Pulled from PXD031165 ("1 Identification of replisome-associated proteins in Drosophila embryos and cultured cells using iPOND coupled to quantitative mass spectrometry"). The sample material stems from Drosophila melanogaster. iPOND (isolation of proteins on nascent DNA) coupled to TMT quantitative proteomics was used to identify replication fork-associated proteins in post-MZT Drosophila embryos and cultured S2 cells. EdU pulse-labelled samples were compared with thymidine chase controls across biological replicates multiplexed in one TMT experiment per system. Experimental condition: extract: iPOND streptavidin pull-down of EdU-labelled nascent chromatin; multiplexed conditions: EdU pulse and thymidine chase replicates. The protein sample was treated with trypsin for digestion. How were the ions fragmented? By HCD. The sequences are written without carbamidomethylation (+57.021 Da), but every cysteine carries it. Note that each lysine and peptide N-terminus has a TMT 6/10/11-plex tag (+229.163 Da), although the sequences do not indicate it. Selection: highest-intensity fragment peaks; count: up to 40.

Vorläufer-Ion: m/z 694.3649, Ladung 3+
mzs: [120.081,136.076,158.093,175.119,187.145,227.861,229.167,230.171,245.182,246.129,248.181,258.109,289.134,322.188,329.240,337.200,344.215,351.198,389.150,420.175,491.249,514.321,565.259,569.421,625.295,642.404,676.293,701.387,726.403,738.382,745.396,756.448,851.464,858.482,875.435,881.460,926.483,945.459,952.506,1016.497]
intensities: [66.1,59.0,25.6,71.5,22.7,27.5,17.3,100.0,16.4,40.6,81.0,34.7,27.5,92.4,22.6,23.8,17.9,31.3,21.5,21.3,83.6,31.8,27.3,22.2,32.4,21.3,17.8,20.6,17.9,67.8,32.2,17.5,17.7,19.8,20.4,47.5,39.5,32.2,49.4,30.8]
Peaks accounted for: 175.119 is y1 +R, 322.188 is y2 +F, 625.295 is y5 +STD, 738.382 is y6 +I, 851.464 is y7 +L, 952.506 is y8 +T, 344.215 is b1 +N, 491.249 is b2 +M(+15.99), 701.387 is b4 +PL, 945.459 is b6 +ED, 1016.497 is b7 +A, 158.093 is y1-NH3, 881.460 is b6-CH4SO, 120.081 is imm. F, 230.171 is whole tag
First choice: NM(+15.99)PLEDAITLISTDFR
Reliability: confident, 99%
Modified residues: oxidation on M2; Calculated monoisotopic mass: 2080.0713 Da; Error: +0.7 ppm; Bonds covered: 11 of 15; Source protein: HL05936p (Neos, Q7KLX0); Taxon: Drosophila melanogaster; Measured neutral mass: 2080.073 Da